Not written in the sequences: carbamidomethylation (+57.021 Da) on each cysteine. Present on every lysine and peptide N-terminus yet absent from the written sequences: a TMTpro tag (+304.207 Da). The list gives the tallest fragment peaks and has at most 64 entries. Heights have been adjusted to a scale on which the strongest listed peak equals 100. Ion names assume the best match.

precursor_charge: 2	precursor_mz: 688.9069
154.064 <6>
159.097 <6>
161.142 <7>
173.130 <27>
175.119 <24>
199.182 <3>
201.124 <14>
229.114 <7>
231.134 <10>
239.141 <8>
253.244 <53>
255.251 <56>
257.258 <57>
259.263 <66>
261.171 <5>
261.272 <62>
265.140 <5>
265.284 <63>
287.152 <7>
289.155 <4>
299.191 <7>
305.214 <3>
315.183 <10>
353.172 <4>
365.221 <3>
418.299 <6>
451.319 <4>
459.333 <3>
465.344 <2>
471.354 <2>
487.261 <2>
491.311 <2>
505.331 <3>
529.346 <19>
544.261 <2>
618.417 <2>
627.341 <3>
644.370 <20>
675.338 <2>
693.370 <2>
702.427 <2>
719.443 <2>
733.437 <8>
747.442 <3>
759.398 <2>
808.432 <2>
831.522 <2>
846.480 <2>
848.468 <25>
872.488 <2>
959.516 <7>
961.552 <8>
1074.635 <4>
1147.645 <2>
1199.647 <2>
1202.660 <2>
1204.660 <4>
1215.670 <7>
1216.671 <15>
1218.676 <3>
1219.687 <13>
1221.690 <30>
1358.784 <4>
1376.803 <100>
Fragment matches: 1376.803 prec | 848.468 b5 | 175.119 y1 | 644.370 y5 | 529.346 y4 | 733.437 b4 | 961.552 b6 | 959.516 y8 | 418.299 b1 | 1074.635 b7 | 305.214 tag ion | 627.341 y5-NH3 | 505.331 b2 | 618.417 b3 | 759.398 y6 | 872.488 y7
Shortlist: {"LSLDDLLQR": "near certain"}
Calculated mass: 1375.7996 Da | Precursor error: -0.2 ppm | Share of listed intensity explained: 28% | Neutral mass: 1375.799 Da

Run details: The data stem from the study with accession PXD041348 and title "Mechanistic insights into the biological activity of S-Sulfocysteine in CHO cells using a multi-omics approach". Species sampled: Cricetulus griseus. Conditions of this sample: run type: fraction series; strain: CHO-K1 GS; material: cells; extract: tryptic peptides, high pH reversed-phase fraction; fraction: fraction 3. The sample was digested using trypsin. Instrument used: timsTOF Pro.